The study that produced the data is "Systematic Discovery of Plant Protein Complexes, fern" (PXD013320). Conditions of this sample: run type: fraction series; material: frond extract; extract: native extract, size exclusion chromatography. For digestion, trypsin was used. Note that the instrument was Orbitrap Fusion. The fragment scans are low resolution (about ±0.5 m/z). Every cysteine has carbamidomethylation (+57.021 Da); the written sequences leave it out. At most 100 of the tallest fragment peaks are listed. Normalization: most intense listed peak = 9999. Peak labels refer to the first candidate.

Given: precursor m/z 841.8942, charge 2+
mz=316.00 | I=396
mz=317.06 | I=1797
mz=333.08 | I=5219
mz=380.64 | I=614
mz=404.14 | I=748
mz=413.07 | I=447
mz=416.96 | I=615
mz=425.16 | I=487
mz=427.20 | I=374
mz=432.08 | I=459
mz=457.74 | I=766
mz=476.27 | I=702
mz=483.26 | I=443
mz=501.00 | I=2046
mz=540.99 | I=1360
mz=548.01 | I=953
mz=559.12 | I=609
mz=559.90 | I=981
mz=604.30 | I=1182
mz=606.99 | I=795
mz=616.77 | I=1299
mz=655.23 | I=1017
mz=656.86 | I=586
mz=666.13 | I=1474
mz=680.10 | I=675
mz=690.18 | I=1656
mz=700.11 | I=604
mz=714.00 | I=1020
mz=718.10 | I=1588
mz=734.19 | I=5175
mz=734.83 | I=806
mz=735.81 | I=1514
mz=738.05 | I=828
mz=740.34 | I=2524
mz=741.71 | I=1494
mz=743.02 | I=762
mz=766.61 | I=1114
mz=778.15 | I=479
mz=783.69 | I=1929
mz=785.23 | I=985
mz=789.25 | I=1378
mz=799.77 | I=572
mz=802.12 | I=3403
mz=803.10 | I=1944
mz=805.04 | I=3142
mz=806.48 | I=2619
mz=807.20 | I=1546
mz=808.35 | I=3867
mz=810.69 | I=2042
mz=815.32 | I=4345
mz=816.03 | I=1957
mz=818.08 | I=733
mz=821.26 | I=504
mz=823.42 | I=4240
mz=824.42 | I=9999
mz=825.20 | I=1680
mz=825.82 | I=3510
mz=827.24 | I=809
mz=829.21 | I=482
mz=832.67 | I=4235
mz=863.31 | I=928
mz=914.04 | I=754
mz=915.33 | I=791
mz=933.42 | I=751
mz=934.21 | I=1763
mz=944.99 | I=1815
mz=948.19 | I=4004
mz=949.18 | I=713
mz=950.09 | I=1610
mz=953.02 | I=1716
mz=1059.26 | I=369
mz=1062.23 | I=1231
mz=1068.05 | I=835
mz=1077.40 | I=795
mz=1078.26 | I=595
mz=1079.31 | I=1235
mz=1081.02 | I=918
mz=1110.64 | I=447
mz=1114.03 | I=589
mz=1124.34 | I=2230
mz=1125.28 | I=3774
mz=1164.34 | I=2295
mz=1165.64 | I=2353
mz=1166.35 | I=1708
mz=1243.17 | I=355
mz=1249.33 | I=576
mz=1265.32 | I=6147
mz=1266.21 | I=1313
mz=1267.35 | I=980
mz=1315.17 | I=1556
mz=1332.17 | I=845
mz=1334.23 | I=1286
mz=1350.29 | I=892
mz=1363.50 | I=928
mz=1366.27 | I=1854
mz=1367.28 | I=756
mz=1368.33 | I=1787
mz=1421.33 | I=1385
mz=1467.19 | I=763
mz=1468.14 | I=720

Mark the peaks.
1265.32 y_12, 333.08 y_3, 734.19 y_14++, 832.67 parent-H2O++, 948.19 y_9, 1164.34 y_11, 501.00 b_5-H2O, 1366.27 y_13, 317.06 b_3, 1166.35 b_11, 950.09 b_9, 718.10 b_7-NH3, 1266.21 y_12 isotope, 1079.31 b_10, 1062.23 b_10-NH3, 604.30 y_6, 1350.29 b_13, 1077.40 y_10, 1367.28 y_13 isotope, 404.14 y_4, 818.08 b_8-H2O, 949.18 y_9 isotope, 1078.26 y_10 isotope, 829.21 y_8-H2O, 316.00 y_3-NH3, 1059.26 y_10-H2O

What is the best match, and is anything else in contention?
TNTTTSETNESLASAR (confidence 0.99)

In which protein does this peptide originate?
NADH:flavin oxidoreductase/NADH oxidase N-terminal domain-containing protein (KP509_04G057800, A0A8T2V0P9), residues 340 to 355.

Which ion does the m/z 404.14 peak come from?
The ion y_4 accounts for m/z 404.14: the last 4 residues (ASAR), charge 1+.